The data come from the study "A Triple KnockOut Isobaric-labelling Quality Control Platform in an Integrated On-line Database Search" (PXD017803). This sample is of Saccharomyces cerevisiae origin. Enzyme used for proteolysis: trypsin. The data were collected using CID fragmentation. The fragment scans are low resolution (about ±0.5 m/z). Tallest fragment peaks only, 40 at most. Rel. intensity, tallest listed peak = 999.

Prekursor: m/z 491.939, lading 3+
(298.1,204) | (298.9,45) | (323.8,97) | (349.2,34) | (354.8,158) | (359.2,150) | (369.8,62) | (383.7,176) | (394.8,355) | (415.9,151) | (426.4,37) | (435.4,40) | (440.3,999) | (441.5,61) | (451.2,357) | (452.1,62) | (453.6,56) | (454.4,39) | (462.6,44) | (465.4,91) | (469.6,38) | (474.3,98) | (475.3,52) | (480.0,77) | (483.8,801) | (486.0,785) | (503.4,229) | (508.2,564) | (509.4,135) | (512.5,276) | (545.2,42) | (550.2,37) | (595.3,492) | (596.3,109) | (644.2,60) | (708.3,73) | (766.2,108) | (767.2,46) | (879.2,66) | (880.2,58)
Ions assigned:
ion	m/z
y1	451.2
y2	508.2
y3	595.3
y3++	298.1
y4	708.3
y4++	354.8
b3	766.2
b3++	383.7
b4	879.2
b4++	440.3
b5++	483.8
b6++	512.5
b6-H2O++	503.4
precursor-H2O+++	486.0
y1 13C	452.1
y2 13C	509.4
y3 13C	596.3
b3 13C	767.2
Putative peptide: (+304.21)-DWC(+57.02)LSGK(+304.21) [0.95]
PTMs: an iTRAQ 8-plex tag on the N-terminus, carbamidomethylation on C3 and an iTRAQ 8-plex tag on K7
Elemental formula: C51[13C]14H104N16[15N]2O18S
Calculated monoisotopic mass: 1472.7907 Da
Protein match: Pyruvate dehydrogenase E1 component subunit alpha, mitochondrial (PDA1, P16387)